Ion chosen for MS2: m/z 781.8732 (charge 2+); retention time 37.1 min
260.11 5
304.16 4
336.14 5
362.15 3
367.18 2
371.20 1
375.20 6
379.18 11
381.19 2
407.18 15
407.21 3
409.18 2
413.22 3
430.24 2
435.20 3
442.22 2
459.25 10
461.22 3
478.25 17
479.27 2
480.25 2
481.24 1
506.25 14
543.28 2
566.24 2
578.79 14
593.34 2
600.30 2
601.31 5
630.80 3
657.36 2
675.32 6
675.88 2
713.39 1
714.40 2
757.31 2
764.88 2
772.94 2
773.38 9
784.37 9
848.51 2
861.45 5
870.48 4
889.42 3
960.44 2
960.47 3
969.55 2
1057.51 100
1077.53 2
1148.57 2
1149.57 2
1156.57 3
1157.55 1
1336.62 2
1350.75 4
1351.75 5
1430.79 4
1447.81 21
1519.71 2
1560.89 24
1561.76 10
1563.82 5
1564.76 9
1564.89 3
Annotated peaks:
459.25 → y3 +FHR
675.32 → y5 +TD
889.42 → y7 +DV
960.44 → y8 +A
1057.51 → y9 +P
1156.57 → y10 +V
578.79 → y10++
260.11 → b3 +AMG
407.18 → b4 +F
506.25 → b5 +V
442.22 → y3-NH3
379.18 → a4
478.25 → a5
304.16 → internal-GFV
336.14 → internal-MGF
435.20 → internal-MGFV
Peptide matches:
#1 AMGFVPADVTDFHR (high)
Monoisotopic mass: 1561.7347 Da; Error: -1.9 ppm; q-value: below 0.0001; Protein match: FkbM methyltransferase family protein (CCNA_01165, A0A0H3C7G3); Position in protein: 181-194; Organism: Caulobacter vibrioides; Precursor neutral mass: 1561.732 Da

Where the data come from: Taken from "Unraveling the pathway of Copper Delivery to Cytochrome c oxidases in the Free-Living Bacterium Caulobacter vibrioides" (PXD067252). Sample species: Caulobacter vibrioides NA1000. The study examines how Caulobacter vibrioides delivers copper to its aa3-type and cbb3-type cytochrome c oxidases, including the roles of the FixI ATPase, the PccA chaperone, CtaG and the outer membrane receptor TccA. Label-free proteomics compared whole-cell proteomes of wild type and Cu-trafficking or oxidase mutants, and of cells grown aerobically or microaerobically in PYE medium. Conditions of this sample: strain: NA1000; material: whole cells. Digestion enzyme: trypsin. Which instrument? timsTOF Pro.